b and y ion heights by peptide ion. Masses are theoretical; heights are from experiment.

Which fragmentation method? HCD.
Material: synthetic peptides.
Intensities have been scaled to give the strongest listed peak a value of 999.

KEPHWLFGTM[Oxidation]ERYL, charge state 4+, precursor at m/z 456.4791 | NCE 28
132.102 : 909 y1 / 246.632 : 100 b4^2 / 258.145 : 50 b2 / 295.165 : 90 y2 / 339.672 : 200 b5^2 / 364.176 : 170 y5^2
396.214 : 350 b6^2 / 414.700 : 50 y6^2 / 443.210 : 50 y7^2 / 451.266 : 320 y3 / 469.748 : 140 b7^2 / 492.257 : 230 b4
498.259 : 360 b8^2 / 510.250 : 170 b12^3 / 548.782 : 310 b9^2 / 564.605 : 170 b13^3 / 580.309 : 999 y4 / 678.336 : 90 b5
727.344 : 200 y5 / 764.872 : 60 b12^2 / 791.420 : 100 b6

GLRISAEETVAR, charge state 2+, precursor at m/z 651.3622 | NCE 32
171.113 : 310 b2 / 175.119 : 999 y1 / 246.156 : 80 y2 / 327.214 : 380 b3 / 345.224 : 60 y3 / 428.730 : 40 b8^2
440.298 : 30 b4 / 446.272 : 340 y4 / 479.254 : 80 b9^2 / 527.330 : 30 b5 / 566.309 : 110 y10^2 / 575.315 : 280 y5
598.367 : 40 b6 / 622.852 : 40 y11^2 / 704.357 : 180 y6 / 727.410 : 310 b7 / 775.394 : 240 y7 / 856.452 : 380 b8
862.427 : 919 y8 / 957.500 : 380 b9 / 975.511 : 729 y9 / 1056.568 : 250 b10 / 1127.605 : 430 b11

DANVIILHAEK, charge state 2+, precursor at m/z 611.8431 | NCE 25
147.113 : 40 y1 / 187.071 : 100 b2 / 276.155 : 30 y2 / 301.114 : 490 b3 / 347.193 : 80 y3 / 400.183 : 400 b4
461.790 : 20 y8^2 / 484.251 : 180 y4 / 513.267 : 140 b5 / 518.811 : 260 y9^2 / 554.330 : 100 y10^2 / 597.336 : 220 y5
626.351 : 70 b6 / 710.420 : 490 y6 / 739.435 : 30 b7 / 823.504 : 999 y7 / 876.494 : 40 b8 / 922.572 : 200 y8
947.531 : 30 b9 / 1036.615 : 70 y9 / 1076.573 : 70 b10

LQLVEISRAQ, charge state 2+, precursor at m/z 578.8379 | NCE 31
147.076 : 20 y1 / 218.114 : 20 y2 / 242.150 : 999 b2 / 355.234 : 340 b3 / 374.215 : 40 y3 / 454.302 : 30 b4
461.247 : 190 y4 / 574.331 : 260 y5 / 703.373 : 639 y6 / 802.442 : 619 y7 / 915.526 : 989 y8 / 939.562 : 10 b8
1043.584 : 20 y9

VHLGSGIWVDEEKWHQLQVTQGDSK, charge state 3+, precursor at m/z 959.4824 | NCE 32
147.113 : 50 y1 / 234.145 : 210 y2 / 237.135 : 999 b2 / 349.172 : 30 y3 / 350.219 : 370 b3 / 406.193 : 120 y4
407.240 : 40 b4 / 494.272 : 20 b5 / 534.252 : 70 y5 / 551.294 : 30 b6 / 620.818 : 60 y11^2 / 635.299 : 230 y6
664.378 : 120 b7 / 713.857 : 30 y12^2 / 734.368 : 110 y7 / 842.426 : 30 y14^2 / 850.457 : 60 b8 / 862.427 : 100 y8
887.439 : 20 b15^2 / 906.947 : 60 y15^2 / 949.525 : 30 b9 / 951.468 : 50 b16^2 / 964.461 : 60 y16^2 / 975.511 : 130 y9
1013.995 : 40 y17^2 / 1064.552 : 20 b10 / 1072.040 : 30 b18^2 / 1103.569 : 110 y10 / 1107.035 : 130 y18^2 / 1163.577 : 40 y19^2
1192.088 : 30 y20^2 / 1193.595 : 40 b11 / 1235.604 : 60 y21^2 / 1236.127 : 70 b21^2 / 1240.628 : 130 y11 / 1264.114 : 250 y22^2
1264.638 : 310 b22^2 / 1320.656 : 290 y23^2 / 1322.151 : 60 b23^2 / 1322.638 : 90 b12 / 1426.707 : 70 y12 / 1554.802 : 30 y13
1812.887 : 20 y15 / 1927.914 : 30 y16

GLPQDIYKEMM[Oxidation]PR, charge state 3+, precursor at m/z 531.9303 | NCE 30
171.113 : 168 b2 / 175.119 : 158 y1 / 404.196 : 32 y6^2 / 419.207 : 42 y3 / 485.728 : 63 y7^2 / 542.270 : 42 y8^2
550.248 : 105 y4 / 599.783 : 252 y9^2 / 663.813 : 221 y10^2 / 679.290 : 168 y5 / 712.339 : 999 y11^2 / 807.385 : 95 y6
970.448 : 105 y7 / 1083.533 : 32 y8 / 1198.559 : 53 y9

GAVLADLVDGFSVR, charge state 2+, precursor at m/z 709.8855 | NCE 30
129.066 : 30 b2 / 175.119 : 100 y1 / 228.134 : 999 b3 / 274.187 : 50 y2 / 341.218 : 280 b4 / 361.219 : 170 y3
412.255 : 140 b5 / 508.288 : 50 y4 / 527.282 : 140 b6 / 565.309 : 549 y5 / 596.322 : 20 y11^2 / 640.366 : 100 b7
680.336 : 609 y6 / 739.435 : 30 b8 / 779.405 : 619 y7 / 892.489 : 310 y8 / 1007.516 : 709 y9 / 1078.553 : 789 y10
1191.637 : 250 y11 / 1290.705 : 10 y12

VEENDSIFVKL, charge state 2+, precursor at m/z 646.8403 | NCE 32
132.102 : 38 y1 / 229.118 : 999 b2 / 260.197 : 935 y2 / 358.161 : 90 b3 / 359.265 : 218 y3 / 472.204 : 26 b4
506.334 : 525 y4 / 587.231 : 51 b5 / 619.418 : 115 y5 / 674.263 : 51 b6 / 706.450 : 192 y6 / 787.347 : 90 b7
821.477 : 166 y7 / 934.415 : 51 b8 / 935.520 : 320 y8 / 1064.562 : 833 y9 / 1193.605 : 295 y10

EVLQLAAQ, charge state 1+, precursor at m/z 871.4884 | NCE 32
147.076 : 639 y1 / 218.114 : 649 y2 / 229.118 : 719 b2 / 342.202 : 749 b3 / 402.235 : 430 y4 / 470.261 : 999 b4
583.345 : 789 b5